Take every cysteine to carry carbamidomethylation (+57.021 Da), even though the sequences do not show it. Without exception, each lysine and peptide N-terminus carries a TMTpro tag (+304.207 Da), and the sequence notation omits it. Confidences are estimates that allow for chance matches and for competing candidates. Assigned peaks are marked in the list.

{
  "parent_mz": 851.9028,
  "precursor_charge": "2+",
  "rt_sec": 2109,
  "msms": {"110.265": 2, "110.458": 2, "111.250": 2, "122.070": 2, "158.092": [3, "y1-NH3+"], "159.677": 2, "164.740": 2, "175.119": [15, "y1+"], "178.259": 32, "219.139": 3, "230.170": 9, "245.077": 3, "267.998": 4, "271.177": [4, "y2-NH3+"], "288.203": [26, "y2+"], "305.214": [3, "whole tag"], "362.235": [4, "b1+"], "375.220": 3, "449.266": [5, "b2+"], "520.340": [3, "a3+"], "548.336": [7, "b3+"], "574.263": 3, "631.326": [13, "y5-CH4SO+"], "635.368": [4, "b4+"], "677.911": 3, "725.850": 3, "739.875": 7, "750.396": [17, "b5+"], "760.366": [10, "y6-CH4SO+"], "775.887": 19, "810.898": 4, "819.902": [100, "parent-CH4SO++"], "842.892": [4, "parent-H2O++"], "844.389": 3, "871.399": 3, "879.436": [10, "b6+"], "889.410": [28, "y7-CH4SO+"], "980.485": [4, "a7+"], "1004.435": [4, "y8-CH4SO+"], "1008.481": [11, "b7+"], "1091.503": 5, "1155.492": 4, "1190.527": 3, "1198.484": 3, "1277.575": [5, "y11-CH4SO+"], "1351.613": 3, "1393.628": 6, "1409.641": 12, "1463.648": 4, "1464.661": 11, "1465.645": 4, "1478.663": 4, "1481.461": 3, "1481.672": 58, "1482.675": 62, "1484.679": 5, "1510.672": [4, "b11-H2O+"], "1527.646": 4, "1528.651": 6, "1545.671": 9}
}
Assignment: GSVSDEEM[Oxidation]MELR (confidence 70%) / GSVSDEEMM[Oxidation]ELR (confidence 25%)
Same sequence; the site is what is uncertain.
Protein match: Plastin-2 (Lcp1, Q61233) | Residues: 4-15

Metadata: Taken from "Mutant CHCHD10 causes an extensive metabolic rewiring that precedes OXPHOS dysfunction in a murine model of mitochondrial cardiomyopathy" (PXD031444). The sample was taken from Mus musculus. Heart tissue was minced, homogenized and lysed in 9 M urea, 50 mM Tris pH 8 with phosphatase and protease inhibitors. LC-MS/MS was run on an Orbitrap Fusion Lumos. Experimental condition: material: heart. Protease used: trypsin. The instrument was Orbitrap Fusion Lumos, and the fragmentation method was HCD.